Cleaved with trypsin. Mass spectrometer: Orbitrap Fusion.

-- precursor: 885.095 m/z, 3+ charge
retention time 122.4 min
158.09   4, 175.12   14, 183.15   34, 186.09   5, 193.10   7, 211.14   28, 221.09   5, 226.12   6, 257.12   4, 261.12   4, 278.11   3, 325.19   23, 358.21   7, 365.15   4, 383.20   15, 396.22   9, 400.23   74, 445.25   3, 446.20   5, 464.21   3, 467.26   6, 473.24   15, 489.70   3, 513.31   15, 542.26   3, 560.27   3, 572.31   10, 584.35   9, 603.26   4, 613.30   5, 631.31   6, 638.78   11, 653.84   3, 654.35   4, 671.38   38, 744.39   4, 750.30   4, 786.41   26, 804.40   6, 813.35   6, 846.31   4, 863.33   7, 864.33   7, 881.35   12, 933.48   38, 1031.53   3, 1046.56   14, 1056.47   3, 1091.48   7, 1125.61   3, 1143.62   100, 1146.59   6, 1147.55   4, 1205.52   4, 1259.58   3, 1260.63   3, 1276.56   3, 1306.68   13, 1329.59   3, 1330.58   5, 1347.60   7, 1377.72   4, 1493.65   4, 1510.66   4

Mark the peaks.
175.12: y1 +R | 400.23: y3 +PQ | 513.31: y4 +I | 584.35: y5 +A | 671.38: y6 +S | 786.41: y7 +D | 933.48: y8 +F | 1046.56: y9 +L | 1143.62: y10 +P | 572.31: y10²⁺ | 1306.68: y11 +Y | 653.84: y11²⁺ | 1377.72: y12 +A | 221.09: b2 +GY | 278.11: b3 +G | 365.15: b4 +S | 464.21: b5 +V | 750.30: b8 +GND | 881.35: b9 +M | 1091.48: b11 +PI | 1205.52: b12 +N | 1276.56: b13 +A | 1347.60: b14 +A | 1510.66: b15 +Y | 158.09: y1-NH3 | 383.20: y3-NH3 | 1125.61: y10-H2O | 446.20: b5-H2O | 863.33: b9-H2O | 864.33: b9-NH3 | 1329.59: b14-H2O | 1330.58: b14-NH3 | 1493.65: b15-NH3 | 193.10: a2 | 183.15: internal PI-CO | 186.09: internal NA | 211.14: internal PI | 226.12: internal PQ | 257.12: internal NAA | 261.12: internal YP | 325.19: internal PIN | 358.21: internal PLF | 396.22: internal PINA | 467.26: internal PINAA | 473.24: internal PLFD | 560.27: internal PLFDS | 631.31: internal PLFDSA | 654.35: y11²⁺+i

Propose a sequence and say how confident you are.
GYGSVGNDMPINAAYPLFDSAIPQR 0.99

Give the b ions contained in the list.
b2, b3, b4, b5, b8, b9, b11, b12, b13, b14 and b15.

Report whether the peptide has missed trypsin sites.
No.